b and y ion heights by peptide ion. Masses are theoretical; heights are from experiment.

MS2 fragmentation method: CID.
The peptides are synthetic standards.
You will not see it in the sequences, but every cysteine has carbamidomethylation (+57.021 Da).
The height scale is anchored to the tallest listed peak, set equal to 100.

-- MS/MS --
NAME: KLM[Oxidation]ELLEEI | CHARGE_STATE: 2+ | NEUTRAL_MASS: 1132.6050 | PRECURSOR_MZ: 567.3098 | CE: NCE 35
242.186; 2 "b2"
261.145; 18 "y2"
372.720; 4 "b6^2+"
389.222; 14 "b3"
390.187; 28 "y3"
437.241; 8 "b7^2+"
501.762; 100 "b8^2+"
503.271; 27 "y4"
518.264; 8 "b4"
616.355; 7 "y5"
631.348; 37 "b5"
744.432; 73 "b6"
745.398; 37 "y6"
873.475; 74 "b7"
892.433; 3 "y7"
1002.518; 80 "b8"

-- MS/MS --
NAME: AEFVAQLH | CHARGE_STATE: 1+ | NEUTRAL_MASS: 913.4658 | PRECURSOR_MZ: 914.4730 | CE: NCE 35
269.161; 2 "y2"
348.155; 10 "b3"
397.219; 7 "y3"
447.224; 12 "b4"
468.257; 15 "y4"
518.261; 15 "b5"
567.325; 11 "y5"
646.320; 30 "b6"
714.393; 56 "y6"
759.404; 100 "b7"
843.436; 3 "y7"

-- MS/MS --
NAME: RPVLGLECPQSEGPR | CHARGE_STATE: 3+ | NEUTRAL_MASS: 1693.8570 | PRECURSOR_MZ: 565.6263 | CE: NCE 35
254.161; 3 "b2"
262.171; 1 "b5^2+"
272.172; 4 "y2"
273.138; 1 "y5^2+"
318.713; 7 "b6^2+"
329.193; 18 "y3"
353.230; 5 "b3"
383.235; 20 "b7^2+"
385.693; 100 "y7^2+"
458.236; 11 "y4"
463.250; 78 "b8^2+"
465.709; 38 "y8^2+"
466.314; 26 "b4"
511.776; 4 "b9^2+"
523.335; 8 "b5"
530.230; 10 "y9^2+"
545.268; 28 "y5"
575.805; 11 "b10^2+"
586.772; 1 "y10^2+"
615.283; 3 "y11^2+"
619.322; 13 "b11^2+"
636.419; 18 "b6"
671.825; 2 "y12^2+"
673.326; 7 "y6"
683.843; 22 "b12^2+"
712.354; 9 "b13^2+"
721.359; 1 "y13^2+"
765.462; 33 "b7"
770.379; 89 "y7"
925.492; 38 "b8"
930.410; 11 "y8"
1059.452; 2 "y9"

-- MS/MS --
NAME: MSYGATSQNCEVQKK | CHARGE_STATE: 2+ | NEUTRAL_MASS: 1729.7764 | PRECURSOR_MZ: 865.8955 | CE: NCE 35
275.208; 6 "y2"
382.143; 1 "b3"
403.266; 12 "y3"
439.165; 3 "b4"
502.335; 19 "y4"
510.202; 5 "b5"
517.258; 3 "y8^2+"
560.774; 7 "y9^2+"
611.249; 13 "b6"
631.377; 12 "y5"
646.817; 14 "y11^2+"
675.328; 30 "y12^2+"
698.281; 2 "b7"
756.859; 100 "y13^2+"
791.408; 31 "y6"
792.843; 16 "b14^2+"
800.375; 36 "y14^2+"
826.340; 9 "b8"
905.451; 42 "y7"
940.383; 4 "b9"
1033.510; 22 "y8"
1100.414; 3 "b10"
1120.542; 71 "y9"
1221.589; 63 "y10"
1229.456; 6 "b11"
1292.626; 14 "y11"
1328.525; 8 "b12"
1349.648; 17 "y12"
1456.583; 8 "b13"
1512.711; 2 "y13"
1584.678; 5 "b14"

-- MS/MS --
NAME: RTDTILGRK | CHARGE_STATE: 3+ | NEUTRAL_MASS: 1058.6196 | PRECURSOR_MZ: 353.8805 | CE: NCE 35
129.582; 9 "b2^2+"
147.113; 3 "y1"
180.621; 1 "y3^2+"
187.095; 5 "b3^2+"
237.619; 34 "b4^2+"
258.156; 2 "b2"
293.705; 9 "y5^2+"
303.214; 2 "y2"
344.229; 37 "y6^2+"
360.235; 37 "y3"
373.183; 21 "b3"
379.214; 2 "b7^2+"
401.743; 4 "y7^2+"
457.264; 12 "b8^2+"
473.319; 100 "y4"
474.231; 89 "b4"
586.404; 3 "y5"
587.315; 36 "b5"

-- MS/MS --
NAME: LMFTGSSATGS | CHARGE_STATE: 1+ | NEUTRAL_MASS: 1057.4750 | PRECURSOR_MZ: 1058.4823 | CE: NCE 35
422.188; 4 "y5"
493.248; 4 "b4"
509.220; 9 "y6"
550.269; 2 "b5"
566.242; 19 "y7"
637.301; 17 "b6"
667.289; 44 "y8"
724.333; 19 "b7"
795.371; 74 "b8"
814.358; 78 "y9"
896.418; 100 "b9"
945.398; 6 "y10"
953.440; 76 "b10"

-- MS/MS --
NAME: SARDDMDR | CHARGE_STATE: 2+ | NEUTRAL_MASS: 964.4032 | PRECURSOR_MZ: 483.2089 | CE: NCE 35
159.076; 3 "b2"
175.119; 47 "y1"
268.610; 1 "y4^2+"
273.119; 5 "b5^2+"
290.146; 4 "y2"
315.178; 7 "b3"
326.124; 3 "y5^2+"
338.640; 4 "b6^2+"
396.153; 7 "b7^2+"
404.174; 4 "y6^2+"
421.186; 73 "y3"
430.204; 28 "b4"
439.693; 11 "y7^2+"
536.213; 24 "y4"
545.231; 84 "b5"
651.240; 20 "y5"
676.272; 11 "b6"
791.299; 100 "b7"

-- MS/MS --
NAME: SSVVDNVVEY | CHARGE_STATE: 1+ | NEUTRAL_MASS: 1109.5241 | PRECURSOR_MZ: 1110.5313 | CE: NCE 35
410.192; 2 "y3"
488.235; 3 "b5"
509.261; 2 "y4"
602.278; 5 "b6"
623.304; 4 "y5"
701.346; 49 "b7"
738.330; 4 "y6"
800.415; 65 "b8"
929.457; 100 "b9"

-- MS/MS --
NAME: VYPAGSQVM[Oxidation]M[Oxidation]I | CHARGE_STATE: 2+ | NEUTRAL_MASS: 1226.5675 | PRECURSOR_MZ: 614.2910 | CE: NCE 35
263.139; 20 "b2"
279.137; 29 "y2"
360.192; 11 "b3"
426.173; 73 "y3"
431.229; 37 "b4"
488.250; 24 "b5"
525.241; 44 "y4"
575.282; 100 "b6"
653.300; 84 "y5"
703.341; 27 "b7"
740.332; 14 "y6"
797.353; 69 "y7"
802.409; 49 "b8"
868.390; 9 "y8"
949.445; 40 "b9"
965.443; 46 "y9"
1096.480; 24 "b10"